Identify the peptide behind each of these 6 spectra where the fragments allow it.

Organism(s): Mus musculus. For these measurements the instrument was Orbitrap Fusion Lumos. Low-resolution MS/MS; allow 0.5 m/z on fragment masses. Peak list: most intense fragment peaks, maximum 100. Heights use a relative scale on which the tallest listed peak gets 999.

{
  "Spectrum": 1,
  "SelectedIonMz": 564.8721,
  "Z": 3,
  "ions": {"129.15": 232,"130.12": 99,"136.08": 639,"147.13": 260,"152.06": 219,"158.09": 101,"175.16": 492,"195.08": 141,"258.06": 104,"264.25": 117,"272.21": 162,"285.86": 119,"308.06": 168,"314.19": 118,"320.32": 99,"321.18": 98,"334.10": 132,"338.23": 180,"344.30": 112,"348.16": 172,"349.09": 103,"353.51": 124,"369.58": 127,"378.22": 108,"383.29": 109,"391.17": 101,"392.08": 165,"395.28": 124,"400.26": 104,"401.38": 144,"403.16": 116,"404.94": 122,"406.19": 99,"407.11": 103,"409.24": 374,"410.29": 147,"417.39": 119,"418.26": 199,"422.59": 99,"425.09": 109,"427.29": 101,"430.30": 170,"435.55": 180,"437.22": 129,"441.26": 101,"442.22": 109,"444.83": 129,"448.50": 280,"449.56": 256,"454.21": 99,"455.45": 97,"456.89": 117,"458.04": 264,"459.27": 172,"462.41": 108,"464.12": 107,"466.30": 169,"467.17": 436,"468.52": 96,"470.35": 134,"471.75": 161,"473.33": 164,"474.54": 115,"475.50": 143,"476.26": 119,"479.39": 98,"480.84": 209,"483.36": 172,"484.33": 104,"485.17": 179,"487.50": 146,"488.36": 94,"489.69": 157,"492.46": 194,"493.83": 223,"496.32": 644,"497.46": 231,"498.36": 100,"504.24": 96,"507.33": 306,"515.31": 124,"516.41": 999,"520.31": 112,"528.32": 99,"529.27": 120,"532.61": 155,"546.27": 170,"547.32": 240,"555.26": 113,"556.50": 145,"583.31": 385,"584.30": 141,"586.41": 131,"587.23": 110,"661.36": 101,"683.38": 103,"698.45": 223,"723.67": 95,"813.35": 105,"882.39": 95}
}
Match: IGHHS[Phospho]TS[Phospho]DDSSAYR 40%; IGHHS[Phospho]T[Phospho]SDDSSAYR 40%; IGHHST[Phospho]S[Phospho]DDSSAYR 20%
The site of the modification is ambiguous.
Protein's organism: Mus musculus
What each peak is for the leading candidate:
496.32: y4
136.08: imm. Y
175.16: y1
583.31: y5
409.24: y3
497.46: y4 M+1
338.23: y2
410.29: y3 M+1
584.30: y5 M+1
813.35: y7
158.09: y1-NH3
427.29: b4-H2O
882.39: y8-H3PO4

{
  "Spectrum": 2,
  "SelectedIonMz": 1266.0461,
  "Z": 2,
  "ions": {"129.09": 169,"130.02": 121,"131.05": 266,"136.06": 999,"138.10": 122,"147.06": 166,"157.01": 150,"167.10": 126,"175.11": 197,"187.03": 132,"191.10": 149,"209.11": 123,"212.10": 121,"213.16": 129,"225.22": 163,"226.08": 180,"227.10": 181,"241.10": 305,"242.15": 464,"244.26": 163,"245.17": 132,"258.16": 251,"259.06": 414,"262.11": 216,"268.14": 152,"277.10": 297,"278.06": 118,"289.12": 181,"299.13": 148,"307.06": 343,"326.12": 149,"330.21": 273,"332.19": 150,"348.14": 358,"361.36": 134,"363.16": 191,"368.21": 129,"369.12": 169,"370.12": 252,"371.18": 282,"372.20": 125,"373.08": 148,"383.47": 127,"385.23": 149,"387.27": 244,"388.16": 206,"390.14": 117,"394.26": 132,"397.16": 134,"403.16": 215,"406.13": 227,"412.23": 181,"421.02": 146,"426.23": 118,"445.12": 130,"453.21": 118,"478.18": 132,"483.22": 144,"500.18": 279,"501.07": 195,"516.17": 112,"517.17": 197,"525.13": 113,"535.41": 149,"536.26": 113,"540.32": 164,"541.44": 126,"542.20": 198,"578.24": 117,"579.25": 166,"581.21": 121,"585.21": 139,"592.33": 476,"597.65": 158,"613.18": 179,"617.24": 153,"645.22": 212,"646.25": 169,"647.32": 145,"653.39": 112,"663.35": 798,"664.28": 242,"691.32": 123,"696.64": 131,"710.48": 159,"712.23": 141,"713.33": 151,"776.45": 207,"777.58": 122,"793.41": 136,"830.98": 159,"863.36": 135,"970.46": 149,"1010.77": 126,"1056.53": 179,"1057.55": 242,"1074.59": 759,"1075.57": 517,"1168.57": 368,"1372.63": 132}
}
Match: LQEEFEATLGGS[Phospho]DPNSIANDTDK 55%; LQEEFEAT[Phospho]LGGSDPNSIANDTDK 40%
The site of the modification is ambiguous.
Protein's organism: Mus musculus
What each peak is for the leading candidate:
663.35: y6
1074.59: y10
1075.57: y10 M+1
592.33: y5
242.15: b2
371.18: b3
500.18: b4
664.28: y6 M+1
262.11: y2
776.45: y7 or b6
363.16: y3
1056.53: y10-H2O
129.09: y1-H2O
147.06: y1
647.32: b5
483.22: b4-NH3
863.36: y8
1372.63: y14-H3PO4
478.18: y4

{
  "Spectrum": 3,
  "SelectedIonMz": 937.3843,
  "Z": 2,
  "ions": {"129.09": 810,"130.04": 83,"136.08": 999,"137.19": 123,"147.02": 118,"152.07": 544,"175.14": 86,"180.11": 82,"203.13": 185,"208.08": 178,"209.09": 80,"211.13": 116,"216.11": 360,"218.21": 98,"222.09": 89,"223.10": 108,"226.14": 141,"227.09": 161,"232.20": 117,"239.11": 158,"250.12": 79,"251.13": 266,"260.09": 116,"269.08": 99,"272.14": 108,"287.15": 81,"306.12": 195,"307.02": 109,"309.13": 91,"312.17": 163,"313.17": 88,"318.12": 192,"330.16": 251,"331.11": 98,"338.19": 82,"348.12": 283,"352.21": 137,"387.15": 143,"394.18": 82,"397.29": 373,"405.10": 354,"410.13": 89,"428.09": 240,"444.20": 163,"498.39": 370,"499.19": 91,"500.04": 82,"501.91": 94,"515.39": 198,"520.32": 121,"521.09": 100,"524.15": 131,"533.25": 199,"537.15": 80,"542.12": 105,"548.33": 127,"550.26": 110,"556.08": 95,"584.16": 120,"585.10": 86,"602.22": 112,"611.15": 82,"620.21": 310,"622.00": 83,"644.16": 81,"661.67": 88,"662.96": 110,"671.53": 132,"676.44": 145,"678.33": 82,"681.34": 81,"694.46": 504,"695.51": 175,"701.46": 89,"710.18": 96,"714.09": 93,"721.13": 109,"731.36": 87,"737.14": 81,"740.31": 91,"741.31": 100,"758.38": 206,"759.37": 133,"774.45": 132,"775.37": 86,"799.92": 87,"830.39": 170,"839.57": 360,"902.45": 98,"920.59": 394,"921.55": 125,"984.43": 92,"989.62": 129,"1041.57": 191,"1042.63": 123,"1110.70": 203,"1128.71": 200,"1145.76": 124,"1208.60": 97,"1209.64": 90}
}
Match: SDDSKSS[Phospho]S[Phospho]PEPVTHLK 85%; SDDSKS[Phospho]SS[Phospho]PEPVTHLK 10%
The site of the modification is ambiguous.
PTMs: phosphorylation on S7 and phosphorylation on S8
Elemental formula: C71H118N20O35P2
Theoretical neutral mass: 1872.7544 Da
Error: -0.2 ppm
Protein's organism: Mus musculus
What each peak is for the leading candidate:
129.09: y1-H2O
694.46: y6
920.59: y8
397.29: y3
498.39: y4
405.10: b4
620.21: b6
533.25: b5
318.12: b3
203.13: b2
695.51: y6 M+1
676.44: y6-H2O
387.15: b4-H2O
671.53: y11²⁺
989.62: y9-H3PO4
921.55: y8 M+1
147.02: y1
260.09: y2
602.22: b6-H2O
499.19: y4 M+1
175.14: a2

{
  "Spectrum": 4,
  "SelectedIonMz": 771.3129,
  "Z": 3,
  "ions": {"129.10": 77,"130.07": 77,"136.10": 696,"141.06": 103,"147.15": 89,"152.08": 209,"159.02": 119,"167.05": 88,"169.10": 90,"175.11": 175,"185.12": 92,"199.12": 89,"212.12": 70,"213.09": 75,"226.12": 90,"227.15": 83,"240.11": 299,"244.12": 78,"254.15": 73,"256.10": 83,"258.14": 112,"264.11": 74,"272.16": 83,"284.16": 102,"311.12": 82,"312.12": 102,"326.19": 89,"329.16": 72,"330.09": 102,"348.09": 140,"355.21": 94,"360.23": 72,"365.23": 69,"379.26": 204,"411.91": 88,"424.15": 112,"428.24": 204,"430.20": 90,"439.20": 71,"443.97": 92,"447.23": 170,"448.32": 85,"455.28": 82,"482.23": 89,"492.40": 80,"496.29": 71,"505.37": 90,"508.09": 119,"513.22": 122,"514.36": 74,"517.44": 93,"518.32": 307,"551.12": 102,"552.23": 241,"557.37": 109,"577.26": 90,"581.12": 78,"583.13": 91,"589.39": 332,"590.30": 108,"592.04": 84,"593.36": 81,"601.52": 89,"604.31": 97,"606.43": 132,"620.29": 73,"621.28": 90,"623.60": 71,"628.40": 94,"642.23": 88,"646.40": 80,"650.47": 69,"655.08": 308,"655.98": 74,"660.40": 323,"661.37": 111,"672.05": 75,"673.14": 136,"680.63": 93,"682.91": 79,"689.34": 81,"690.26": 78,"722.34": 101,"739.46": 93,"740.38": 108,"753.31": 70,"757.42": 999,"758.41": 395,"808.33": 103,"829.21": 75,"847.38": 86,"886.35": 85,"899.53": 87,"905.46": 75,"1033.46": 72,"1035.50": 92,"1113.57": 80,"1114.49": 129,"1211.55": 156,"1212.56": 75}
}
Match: ASVAS[Phospho]DPES[Phospho]PPGGNEPAAASGQR 95%
PTMs: phosphorylation on S5 and phosphorylation on S9
Elemental formula: C87H140N28O42P2
Theoretical neutral mass: 2310.9155 Da
Error: +0.6 ppm
Protein's organism: Mus musculus
What each peak is:
757.42: y8
758.41: y8 M+1
589.39: y6
660.40: y7
655.08: y14²⁺
518.32: y5
240.11: b3-H2O
152.08: y2²⁺
379.26: y8²⁺
175.11: y1
447.23: y4
1211.55: y13
606.43: y13²⁺
1114.49: y12
513.22: b6-H3PO4
159.02: b2
258.14: b3
661.37: y7 M+1
590.30: y6 M+1
740.38: y8-NH3
141.06: b2-H2O
628.40: b12²⁺
430.20: y4-NH3
886.35: y9
311.12: b4-H2O
689.34: y15-H3PO4²⁺
1212.56: y13 M+1
360.23: y3
329.16: b4
496.29: b5

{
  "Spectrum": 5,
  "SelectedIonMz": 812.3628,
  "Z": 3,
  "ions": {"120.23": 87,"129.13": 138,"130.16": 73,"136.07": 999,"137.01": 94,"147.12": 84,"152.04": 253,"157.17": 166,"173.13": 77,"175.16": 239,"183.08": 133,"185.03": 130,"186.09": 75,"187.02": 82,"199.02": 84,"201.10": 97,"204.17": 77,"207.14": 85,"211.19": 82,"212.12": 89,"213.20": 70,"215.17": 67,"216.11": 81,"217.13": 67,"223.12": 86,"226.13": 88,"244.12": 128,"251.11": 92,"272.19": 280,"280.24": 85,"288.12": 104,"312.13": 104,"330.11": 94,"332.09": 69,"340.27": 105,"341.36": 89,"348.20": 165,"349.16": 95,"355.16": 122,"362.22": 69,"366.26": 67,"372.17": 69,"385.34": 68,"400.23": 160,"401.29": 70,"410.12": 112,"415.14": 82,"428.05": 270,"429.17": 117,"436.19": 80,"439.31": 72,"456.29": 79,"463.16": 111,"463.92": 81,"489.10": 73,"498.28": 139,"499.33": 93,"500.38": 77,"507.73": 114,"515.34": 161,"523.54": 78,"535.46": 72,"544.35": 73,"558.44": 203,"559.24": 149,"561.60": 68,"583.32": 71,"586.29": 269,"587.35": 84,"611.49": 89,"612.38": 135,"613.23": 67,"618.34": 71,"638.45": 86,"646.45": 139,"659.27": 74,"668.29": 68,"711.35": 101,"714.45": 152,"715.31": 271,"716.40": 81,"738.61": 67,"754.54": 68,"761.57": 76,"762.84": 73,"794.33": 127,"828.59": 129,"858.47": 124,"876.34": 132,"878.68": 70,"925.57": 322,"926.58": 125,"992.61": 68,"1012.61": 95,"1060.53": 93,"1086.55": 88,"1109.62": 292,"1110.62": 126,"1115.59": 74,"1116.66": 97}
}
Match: none found

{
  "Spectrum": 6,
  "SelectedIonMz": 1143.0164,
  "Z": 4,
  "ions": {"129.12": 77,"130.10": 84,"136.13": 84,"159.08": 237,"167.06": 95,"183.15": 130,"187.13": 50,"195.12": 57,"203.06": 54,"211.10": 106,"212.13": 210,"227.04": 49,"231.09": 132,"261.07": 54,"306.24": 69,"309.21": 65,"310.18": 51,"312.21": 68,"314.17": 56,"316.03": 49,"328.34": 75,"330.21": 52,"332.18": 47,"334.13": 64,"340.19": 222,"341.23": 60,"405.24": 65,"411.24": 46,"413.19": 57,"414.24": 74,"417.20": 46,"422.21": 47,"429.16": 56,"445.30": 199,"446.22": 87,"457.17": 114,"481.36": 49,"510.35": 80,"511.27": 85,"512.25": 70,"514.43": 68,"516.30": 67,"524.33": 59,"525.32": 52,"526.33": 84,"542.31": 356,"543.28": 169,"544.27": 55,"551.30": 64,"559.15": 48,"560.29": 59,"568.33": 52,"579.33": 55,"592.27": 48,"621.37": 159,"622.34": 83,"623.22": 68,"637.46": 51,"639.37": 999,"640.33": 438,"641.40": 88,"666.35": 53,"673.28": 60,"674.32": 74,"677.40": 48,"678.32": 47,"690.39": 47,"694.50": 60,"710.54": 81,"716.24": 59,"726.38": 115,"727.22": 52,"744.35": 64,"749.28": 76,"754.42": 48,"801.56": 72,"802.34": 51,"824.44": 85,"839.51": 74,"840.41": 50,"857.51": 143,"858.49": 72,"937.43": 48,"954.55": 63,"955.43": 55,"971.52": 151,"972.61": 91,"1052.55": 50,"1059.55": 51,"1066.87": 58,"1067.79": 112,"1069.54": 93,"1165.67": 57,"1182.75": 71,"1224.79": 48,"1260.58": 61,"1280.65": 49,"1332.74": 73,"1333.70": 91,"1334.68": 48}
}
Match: TELS[Phospho]PSFINPNPLEWFAGEEPTEESEKPLTQS[Phospho]GGAPPPSGGK 45%; TELSPS[Phospho]FINPNPLEWFAGEEPTEESEKPLTQS[Phospho]GGAPPPSGGK 20%; TELS[Phospho]PSFINPNPLEWFAGEEPTEESEKPLT[Phospho]QSGGAPPPSGGK 20%
The site of the modification is ambiguous.
Protein's organism: Mus musculus
What each peak is for the leading candidate:
639.37: y7
640.33: y7 M+1
542.31: y6
159.08: imm. W
445.30: y5
543.28: y6 M+1
621.37: y7-H2O
971.52: b9-H3PO4
857.51: b8-H3PO4
231.09: b2
1067.79: y21²⁺
1069.54: b9
972.61: b9-H3PO4 M+1
1333.70: y14
824.44: y10
511.27: b4
130.10: y1-NH3
710.54: y8
510.35: b5-H3PO4
129.12: y1-H2O
1332.74: y15-H3PO4
858.49: b8-H3PO4 M+1
744.35: b7-H3PO4
524.33: y6-H2O
413.19: b4-H3PO4
330.21: y4-H2O
187.13: y2-NH3
1280.65: b11
1224.79: y25-H3PO4²⁺
937.43: b8-H2O
1334.68: y14 M+1